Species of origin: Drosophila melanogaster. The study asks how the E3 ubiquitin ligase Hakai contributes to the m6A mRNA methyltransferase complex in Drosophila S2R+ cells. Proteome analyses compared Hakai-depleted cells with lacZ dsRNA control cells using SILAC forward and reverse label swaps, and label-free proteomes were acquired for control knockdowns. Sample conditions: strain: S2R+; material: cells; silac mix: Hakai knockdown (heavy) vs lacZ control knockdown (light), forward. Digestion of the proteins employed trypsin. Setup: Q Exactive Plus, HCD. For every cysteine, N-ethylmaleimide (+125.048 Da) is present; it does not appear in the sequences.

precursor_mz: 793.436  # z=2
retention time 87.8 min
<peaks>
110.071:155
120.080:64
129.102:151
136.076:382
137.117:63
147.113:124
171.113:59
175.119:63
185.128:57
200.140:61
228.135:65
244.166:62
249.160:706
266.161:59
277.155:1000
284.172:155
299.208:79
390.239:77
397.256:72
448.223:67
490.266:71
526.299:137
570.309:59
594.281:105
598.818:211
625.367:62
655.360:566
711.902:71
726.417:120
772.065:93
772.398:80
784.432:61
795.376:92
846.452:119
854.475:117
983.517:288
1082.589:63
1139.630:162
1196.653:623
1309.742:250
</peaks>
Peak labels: 277.155 b2+ | 249.160 a2+ | 655.360 y12++ | 136.076 imm(Y) | 983.517 y8+ | 598.818 y11++ | 110.071 imm(H) | 284.172 y2+ | 129.102 y1-H2O+ | 526.299 y4+ | 147.113 y1+ | 726.417 y6+ | 854.475 y7+ | 390.239 b3+ | 397.256 y3+ | 711.902 y13++ | 228.135 int(IGG) | 1082.589 y9+ | 625.367 y5+ | 784.432 precursor-H2O++ | 570.309 y10++ | 266.161 y2-H2O+ | 171.113 int(IG)
Peptide: YLIGGVEQTVELHK, probability 99%
Formula: C72H116N18O22; Theoretical neutral mass: 1584.8512 Da; Backbone bonds with an ion: 13 of 13; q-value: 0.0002; From protein: Eukaryotic translation initiation factor 5 (eIF5, Q9VXK6); Protein positions: 336-349; Organism: Drosophila melanogaster; Observed mass: 1584.857 Da